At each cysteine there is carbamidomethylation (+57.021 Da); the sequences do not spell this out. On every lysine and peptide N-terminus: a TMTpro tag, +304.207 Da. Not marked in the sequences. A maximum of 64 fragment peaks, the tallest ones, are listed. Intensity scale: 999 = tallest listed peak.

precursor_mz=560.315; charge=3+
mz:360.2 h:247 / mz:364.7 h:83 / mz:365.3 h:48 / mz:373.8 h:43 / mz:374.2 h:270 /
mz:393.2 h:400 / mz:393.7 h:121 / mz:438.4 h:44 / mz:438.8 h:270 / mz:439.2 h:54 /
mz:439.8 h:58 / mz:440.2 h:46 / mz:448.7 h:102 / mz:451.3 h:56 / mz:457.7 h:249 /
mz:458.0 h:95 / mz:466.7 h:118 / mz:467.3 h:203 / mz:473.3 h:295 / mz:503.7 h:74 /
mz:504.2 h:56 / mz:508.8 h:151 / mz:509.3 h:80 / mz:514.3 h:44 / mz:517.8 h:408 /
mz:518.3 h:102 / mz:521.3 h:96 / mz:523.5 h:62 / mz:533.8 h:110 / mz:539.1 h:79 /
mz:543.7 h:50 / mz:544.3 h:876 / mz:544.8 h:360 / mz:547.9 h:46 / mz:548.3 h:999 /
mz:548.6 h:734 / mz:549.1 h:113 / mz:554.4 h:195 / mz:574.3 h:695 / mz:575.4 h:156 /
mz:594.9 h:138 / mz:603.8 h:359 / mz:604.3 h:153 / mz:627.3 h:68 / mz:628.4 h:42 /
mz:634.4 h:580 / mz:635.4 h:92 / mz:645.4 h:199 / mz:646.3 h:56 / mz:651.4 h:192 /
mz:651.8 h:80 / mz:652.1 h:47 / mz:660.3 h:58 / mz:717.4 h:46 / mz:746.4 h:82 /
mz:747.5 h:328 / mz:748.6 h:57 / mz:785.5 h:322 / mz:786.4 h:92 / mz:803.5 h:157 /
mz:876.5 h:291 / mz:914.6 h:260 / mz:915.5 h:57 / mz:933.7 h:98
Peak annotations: b8-H2O++ (544.3); y5 (574.3); b3 (634.4); b7++ (517.8); b9++ (603.8); b4 (747.5); y4 (473.3); b5 (876.5); y3 (360.2); y6 (645.4); parent-H2O+++ (554.4); b10-H2O++ (651.4); y8 (803.5); y5 M+1 (575.4); b7-H2O++ (508.8); b9-H2O++ (594.9); y9++ (466.7); b2 (521.3); b3 M+1 (635.4); y7 (746.4); y10++ (523.5); b10++ (660.3); b4 M+1 (748.6); y6 M+1 (646.3); b11++ (717.4); y10-H2O++ (514.3); y7++ (373.8)
Best hit: TDLLEGTATINAR
Reliability: very high, 99%
Other candidates: nothing close
Modifications: only the fixed ones | Formula: C65[13C]7H124N18[15N]2O25 | Matched intensity: 50% | Cleavages seen: 10 of 12 | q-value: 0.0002 | From protein: Aminopeptidase N (KY5_7107c, A0A291QL00) | Taxon: Streptomyces formicae | Order not fixed by the main ion series: T1-D2, A12-R13

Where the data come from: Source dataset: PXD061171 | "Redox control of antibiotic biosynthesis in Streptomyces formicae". Species: Streptomyces formicae. Sample conditions: material: whole-cell biomass; medium: SFM agar; time: 5 days growth. Digestion protease: trypsin. MS2 spectra: CID, acquired on Orbitrap Eclipse. MS2 resolution: low (0.5 m/z tolerance).